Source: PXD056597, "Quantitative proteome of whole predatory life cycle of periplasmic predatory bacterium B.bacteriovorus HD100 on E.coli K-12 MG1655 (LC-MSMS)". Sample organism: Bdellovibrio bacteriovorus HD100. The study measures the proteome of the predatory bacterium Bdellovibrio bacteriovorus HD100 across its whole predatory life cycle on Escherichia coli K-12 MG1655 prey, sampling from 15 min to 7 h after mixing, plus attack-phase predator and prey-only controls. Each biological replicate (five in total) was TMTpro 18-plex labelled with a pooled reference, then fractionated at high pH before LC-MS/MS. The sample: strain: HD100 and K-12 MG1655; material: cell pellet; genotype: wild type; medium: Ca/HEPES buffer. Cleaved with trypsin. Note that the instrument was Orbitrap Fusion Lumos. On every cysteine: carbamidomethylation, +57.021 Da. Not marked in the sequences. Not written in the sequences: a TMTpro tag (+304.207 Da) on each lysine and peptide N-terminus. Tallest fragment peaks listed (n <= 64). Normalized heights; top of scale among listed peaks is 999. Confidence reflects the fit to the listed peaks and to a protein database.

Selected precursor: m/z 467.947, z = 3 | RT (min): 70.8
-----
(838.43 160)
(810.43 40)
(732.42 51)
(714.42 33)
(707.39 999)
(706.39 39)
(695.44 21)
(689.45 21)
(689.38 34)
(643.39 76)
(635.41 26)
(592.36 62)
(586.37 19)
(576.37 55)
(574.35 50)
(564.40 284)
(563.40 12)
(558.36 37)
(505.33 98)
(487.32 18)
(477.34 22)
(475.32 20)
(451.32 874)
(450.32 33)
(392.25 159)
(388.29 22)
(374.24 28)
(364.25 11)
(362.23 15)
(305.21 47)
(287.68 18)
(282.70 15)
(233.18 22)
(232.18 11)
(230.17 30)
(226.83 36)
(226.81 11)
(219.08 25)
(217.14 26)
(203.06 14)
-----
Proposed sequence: SLSDMLK [0.98]
Mods: only the fixed ones | Calculated mass: 1400.8194 Da | Matched intensity: 81% | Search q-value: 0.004 | Species: Bdellovibrio bacteriovorus | Measured neutral mass: 1400.819 Da | Order not fixed by the main ion series: none
Peak assignments: 203.06 = int(SD), 282.70 = y2++, 305.21 = cleaved tag, 364.25 = a1, 392.25 = b1, 451.32 = y1, 477.34 = a2, 487.32 = b2-H2O, 505.33 = b2, 564.40 = y2, 574.35 = b3-H2O, 592.36 = b3, 689.38 = b4-H2O, 695.44 = y3, 707.39 = b4, 810.43 = a5, 838.43 = b5
Probably mixed in: GITLAGGGALIR (3+), giving 475.32 = b2, 576.37 = b3, 586.37 = y6, 643.39 = y7, 689.45 = b4, 714.42 = y8